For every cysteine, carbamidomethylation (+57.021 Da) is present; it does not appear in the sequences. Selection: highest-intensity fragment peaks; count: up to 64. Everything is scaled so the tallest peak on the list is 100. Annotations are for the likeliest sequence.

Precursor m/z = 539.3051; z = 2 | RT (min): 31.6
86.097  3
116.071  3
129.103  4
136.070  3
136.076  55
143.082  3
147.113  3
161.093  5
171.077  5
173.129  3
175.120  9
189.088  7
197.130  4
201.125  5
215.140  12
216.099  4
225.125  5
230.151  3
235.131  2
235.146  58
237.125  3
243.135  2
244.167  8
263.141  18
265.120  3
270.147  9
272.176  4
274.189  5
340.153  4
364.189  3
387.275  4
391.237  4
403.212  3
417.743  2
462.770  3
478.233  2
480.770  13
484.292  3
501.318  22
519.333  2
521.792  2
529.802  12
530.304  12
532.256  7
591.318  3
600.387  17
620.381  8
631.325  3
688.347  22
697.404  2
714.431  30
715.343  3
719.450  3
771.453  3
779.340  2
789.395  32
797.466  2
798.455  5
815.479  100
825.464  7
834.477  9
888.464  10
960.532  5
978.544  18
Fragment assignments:
ion	m/z
y1	175.120
y2	274.189
y3	387.275
y4	501.318
y5	600.387
y6	714.431
y7	815.479
y8	978.544
b2	263.141
b3	364.189
b4	478.233
y4-NH3	484.292
y6-NH3	697.404
y7-H2O	797.466
y7-NH3	798.455
y8-H2O	960.532
y8-H2O^2	480.770
a2	235.146
precursor-H2O^2	530.304
TN internal	216.099
YT-CO internal	237.125
YT internal	265.120
imm. L/I	86.097
imm. Y	136.076
Likeliest peptide: VYTNVNLVR, 0.99
Modified residues: none
Elemental formula: C48H80N14O14
Theoretical neutral mass: 1076.5978 Da
Error: -2.0 ppm
Cleavages seen: 8 of 8
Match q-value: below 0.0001
Neutral mass: 1076.596 Da
Order taken from the database: none
Apparently also in the isolation window: ELDVTKFPK (2+), giving y1 147.113, b2 243.135, y2 244.167, y3 391.237, y4 519.333, y5 620.381, y6 719.450, y7 834.477

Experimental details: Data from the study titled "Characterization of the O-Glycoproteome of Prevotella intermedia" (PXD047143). The biological source of the sample is Prevotella intermedia ATCC 25611 = DSM 20706. The sample: strain: ATCC 25611. The sample was digested using trypsin. Instrument of acquisition: Orbitrap Fusion Lumos.